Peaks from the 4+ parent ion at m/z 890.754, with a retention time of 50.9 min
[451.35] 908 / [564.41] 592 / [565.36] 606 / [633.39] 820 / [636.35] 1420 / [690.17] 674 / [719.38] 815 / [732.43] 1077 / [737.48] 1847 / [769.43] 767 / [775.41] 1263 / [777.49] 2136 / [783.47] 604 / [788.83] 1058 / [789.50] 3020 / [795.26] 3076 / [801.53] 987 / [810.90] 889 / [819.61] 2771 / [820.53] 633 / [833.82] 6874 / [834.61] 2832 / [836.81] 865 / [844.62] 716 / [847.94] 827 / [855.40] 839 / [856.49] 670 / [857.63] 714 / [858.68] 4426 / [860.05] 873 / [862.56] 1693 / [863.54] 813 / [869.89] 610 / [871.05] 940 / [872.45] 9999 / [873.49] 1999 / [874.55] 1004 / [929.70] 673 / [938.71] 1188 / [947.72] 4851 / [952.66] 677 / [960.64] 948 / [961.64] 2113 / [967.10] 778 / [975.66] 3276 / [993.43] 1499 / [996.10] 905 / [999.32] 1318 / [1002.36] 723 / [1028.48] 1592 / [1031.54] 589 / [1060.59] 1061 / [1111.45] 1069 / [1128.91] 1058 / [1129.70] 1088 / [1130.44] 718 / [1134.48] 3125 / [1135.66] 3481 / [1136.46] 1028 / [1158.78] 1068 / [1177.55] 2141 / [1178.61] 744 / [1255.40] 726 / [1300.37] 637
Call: (+304.21)-STAQQELDGK(+304.21)PASPTPVIVASHTANK(+304.21) - 99%
Chemical formula: C137[13C]21H262N36[15N]6O49
Matched intensity: 33%
Bond coverage: 10 of 25
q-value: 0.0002
Protein match: Coatomer subunit beta' (COPB2, P35606)
Taxon: Homo sapiens
Observed mass: 3558.987 Da
Stretches of unproven order: S1-A3, Q4-D8, G9-K10, P11-T15, P16-V17, I18-A20, S21-H22
Peak identities: y1 = 451.35, b3 = 564.41, y2 = 565.36, y3 = 636.35, y4-H2O = 719.38, y4 = 737.48, y18+++ = 795.26, y19+++ or b10++ = 833.82, y16-H2O++ = 938.71, y16++ = 947.72, b13-H2O++ = 952.66, y6 or b13++ = 961.64, b23+++ = 975.66, b15++ = 1060.59, b17++ = 1158.78, b8 = 1177.55, b8 M+1 = 1178.61, b20++ = 1300.37

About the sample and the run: The sample under study is from Homo sapiens. Conditions of this sample: material: retina (macular punch inferior to fovea); mixed in multiplex: post-mortem interval 12 h and 18 h, 7 donors; fraction: high pH fraction 24% acetonitrile. Enzyme: trypsin. These are CID spectra acquired on Orbitrap Eclipse. MS2 resolution: low (0.5 m/z tolerance).